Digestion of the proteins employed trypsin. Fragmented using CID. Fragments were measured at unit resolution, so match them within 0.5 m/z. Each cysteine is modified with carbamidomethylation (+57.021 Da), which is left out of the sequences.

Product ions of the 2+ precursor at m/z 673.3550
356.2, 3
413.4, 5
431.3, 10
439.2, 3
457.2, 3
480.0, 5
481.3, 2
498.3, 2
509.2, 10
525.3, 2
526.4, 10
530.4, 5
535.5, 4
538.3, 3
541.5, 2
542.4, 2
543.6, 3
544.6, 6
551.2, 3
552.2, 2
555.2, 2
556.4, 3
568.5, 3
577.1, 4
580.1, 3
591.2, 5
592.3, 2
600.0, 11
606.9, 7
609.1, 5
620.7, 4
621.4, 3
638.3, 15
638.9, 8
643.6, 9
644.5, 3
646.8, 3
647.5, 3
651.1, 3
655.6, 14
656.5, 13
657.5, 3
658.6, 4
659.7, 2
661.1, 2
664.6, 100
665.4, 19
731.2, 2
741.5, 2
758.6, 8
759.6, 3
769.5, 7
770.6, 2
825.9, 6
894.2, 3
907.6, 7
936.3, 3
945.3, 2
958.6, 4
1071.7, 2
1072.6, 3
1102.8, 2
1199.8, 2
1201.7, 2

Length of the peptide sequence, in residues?
It contains 11 residues.

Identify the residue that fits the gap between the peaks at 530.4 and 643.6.
Gap: 113.2 | Match: leucine or isoleucine (L/I) | Residue mass: 113.1

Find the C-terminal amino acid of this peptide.
Lysine, i.e. K.

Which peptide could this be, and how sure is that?
EEESLDIVRQK
Assignment confidence: 0.99

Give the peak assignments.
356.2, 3 [unknown]
413.4, 5 [y3-H2O]
431.3, 10 [y3]
439.2, 3 [unknown]
457.2, 3 [b4-H2O]
480.0, 5 [unknown]
481.3, 2 [unknown]
498.3, 2 [unknown]
509.2, 10 [unknown]
525.3, 2 [unknown]
526.4, 10 [unknown]
530.4, 5 [y4]
535.5, 4 [unknown]
538.3, 3 [unknown]
541.5, 2 [unknown]
542.4, 2 [unknown]
543.6, 3 [unknown]
544.6, 6 [unknown]
551.2, 3 [unknown]
552.2, 2 [unknown]
555.2, 2 [unknown]
556.4, 3 [unknown]
568.5, 3 [unknown]
577.1, 4 [unknown]
580.1, 3 [unknown]
591.2, 5 [unknown]
592.3, 2 [unknown]
600.0, 11 [y10-H2O 2+]
606.9, 7 [unknown]
609.1, 5 [unknown]
620.7, 4 [unknown]
621.4, 3 [unknown]
638.3, 15 [unknown]
638.9, 8 [unknown]
643.6, 9 [y5]
644.5, 3 [y5 isotope]
646.8, 3 [unknown]
647.5, 3 [unknown]
651.1, 3 [unknown]
655.6, 14 [unknown]
656.5, 13 [unknown]
657.5, 3 [unknown]
658.6, 4 [unknown]
659.7, 2 [unknown]
661.1, 2 [unknown]
664.6, 100 [p-H2O 2+]
665.4, 19 [unknown]
731.2, 2 [unknown]
741.5, 2 [y6-NH3]
758.6, 8 [y6]
759.6, 3 [y6 isotope]
769.5, 7 [unknown]
770.6, 2 [unknown]
825.9, 6 [unknown]
894.2, 3 [unknown]
907.6, 7 [unknown]
936.3, 3 [unknown]
945.3, 2 [unknown]
958.6, 4 [y8]
1071.7, 2 [b9]
1072.6, 3 [unknown]
1102.8, 2 [unknown]
1199.8, 2 [unknown]
1201.7, 2 [unknown]

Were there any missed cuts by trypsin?
1 in total, after R9.

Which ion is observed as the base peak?
What appears at m/z 664.6 is p-H2O 2+, namely the whole peptide after loss of water.